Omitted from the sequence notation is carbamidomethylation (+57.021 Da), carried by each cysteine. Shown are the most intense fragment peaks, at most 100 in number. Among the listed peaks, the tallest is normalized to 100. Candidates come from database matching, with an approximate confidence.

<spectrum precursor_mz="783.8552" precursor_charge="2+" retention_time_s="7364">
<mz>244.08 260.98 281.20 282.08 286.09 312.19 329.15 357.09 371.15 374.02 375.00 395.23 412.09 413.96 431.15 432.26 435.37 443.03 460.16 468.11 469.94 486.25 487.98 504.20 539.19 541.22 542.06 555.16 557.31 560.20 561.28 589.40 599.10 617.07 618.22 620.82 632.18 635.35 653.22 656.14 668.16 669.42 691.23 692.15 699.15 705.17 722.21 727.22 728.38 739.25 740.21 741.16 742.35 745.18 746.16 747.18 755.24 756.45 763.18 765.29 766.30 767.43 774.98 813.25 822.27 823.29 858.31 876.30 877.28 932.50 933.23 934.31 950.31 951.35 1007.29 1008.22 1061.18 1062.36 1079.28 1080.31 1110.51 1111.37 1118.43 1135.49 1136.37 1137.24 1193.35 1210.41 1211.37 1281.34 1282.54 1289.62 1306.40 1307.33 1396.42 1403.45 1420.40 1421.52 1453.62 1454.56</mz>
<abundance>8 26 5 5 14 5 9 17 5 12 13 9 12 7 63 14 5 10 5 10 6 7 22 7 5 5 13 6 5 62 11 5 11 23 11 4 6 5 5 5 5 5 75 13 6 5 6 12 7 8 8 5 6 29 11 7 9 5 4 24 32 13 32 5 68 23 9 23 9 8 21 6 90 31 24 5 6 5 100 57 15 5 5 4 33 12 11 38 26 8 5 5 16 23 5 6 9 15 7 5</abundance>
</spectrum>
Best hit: IGDAMEQMMEGLNK (confidence 99%)
PTMs: none
Elemental formula: C63H107N17O23S3
Calculated mass: 1565.6888 Da
Matched intensity: 72%
Backbone bonds with an ion: 13 of 13
Species: Escherichia coli
Assigned peaks: y2-NH3 (244.08), y2 (260.98), b3 (286.09), a4 (329.15), b4 (357.09), y3 (374.02), y7++ (412.09), y4 (431.15), y4 13C (432.26), a5 (460.16), b5 (487.98), y5 (560.20), y5 13C (561.28), b6-H2O (599.10), b6 (617.07), b6 13C (618.22), y6 (691.23), y6 13C (692.15), b7-H2O or y13++ (727.22), b7 (745.18), b7 13C (746.16), p-H2O++ (774.98), y7 (822.27), y7 13C (823.29), b8-H2O (858.31), b8 (876.30), b8 13C (877.28), y8 (950.31), y8 13C (951.35), b9 (1007.29), b9 13C (1008.22), y9 (1079.28), y9 13C (1080.31), b10-H2O (1118.43), b10 (1136.37), b10 13C (1137.24), b11 (1193.35), y10 (1210.41), y10 13C (1211.37), y11 (1281.34), y11 13C (1282.54), b12 (1306.40), y12 (1396.42), b13-NH3 (1403.45), b13 (1420.40), y13 (1453.62), y13 13C (1454.56)

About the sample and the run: Sample: Escherichia coli. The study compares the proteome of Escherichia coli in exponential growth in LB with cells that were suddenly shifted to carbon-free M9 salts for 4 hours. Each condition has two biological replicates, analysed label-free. Conditions of this sample: material: cells. Proteolytic enzyme: trypsin. Spectra were recorded on LTQ Orbitrap Elite using CID fragmentation. Fragment m/z values are accurate only to about 0.5.